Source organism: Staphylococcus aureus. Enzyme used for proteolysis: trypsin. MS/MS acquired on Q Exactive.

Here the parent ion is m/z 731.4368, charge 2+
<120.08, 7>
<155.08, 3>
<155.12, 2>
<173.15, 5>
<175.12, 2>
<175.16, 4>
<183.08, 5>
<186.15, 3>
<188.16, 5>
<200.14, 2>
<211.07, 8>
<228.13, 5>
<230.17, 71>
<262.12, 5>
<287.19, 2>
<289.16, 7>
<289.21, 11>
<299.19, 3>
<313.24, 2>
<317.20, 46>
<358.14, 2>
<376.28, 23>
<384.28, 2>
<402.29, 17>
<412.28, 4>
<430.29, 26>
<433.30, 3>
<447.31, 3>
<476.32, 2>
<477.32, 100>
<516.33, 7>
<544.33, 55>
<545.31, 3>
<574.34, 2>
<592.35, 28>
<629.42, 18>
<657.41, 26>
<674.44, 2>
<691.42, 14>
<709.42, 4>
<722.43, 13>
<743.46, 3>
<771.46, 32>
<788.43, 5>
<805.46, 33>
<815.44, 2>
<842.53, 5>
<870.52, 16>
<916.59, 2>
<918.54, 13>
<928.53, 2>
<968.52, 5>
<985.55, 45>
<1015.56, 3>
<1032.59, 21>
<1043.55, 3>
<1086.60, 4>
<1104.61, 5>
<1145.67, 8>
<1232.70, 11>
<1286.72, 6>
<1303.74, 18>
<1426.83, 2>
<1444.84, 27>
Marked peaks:
ion	m/z
y1	376.28
y2	477.32
y3	592.35
y4	691.42
y5	805.46
y6	918.54
y7	1032.59
y8	1145.67
b1	317.20
b2	430.29
b3	544.33
b4	657.41
b5	771.46
b6	870.52
b7	985.55
b8	1086.60
y3-H2O	574.34
y5-NH3	788.43
y7-NH3	1015.56
b2-H2O	412.28
b7-NH3	968.52
a1	289.21
a2	402.29
a3	516.33
a4	629.42
a5	743.46
a6	842.53
precursor-H2O++	722.43
internal-IN-CO	200.14
internal-IN	228.13
cleaved tag	230.17
Interpretation: [TMT6plex]-SININVDTK[TMT6plex]
Probability correct: 0.99
Calculated mass: 1460.8604 Da
Precursor mass error: -1.0 ppm
Matched intensity: 81%
Bond coverage: 8 of 8
Precursor neutral mass: 1460.859 Da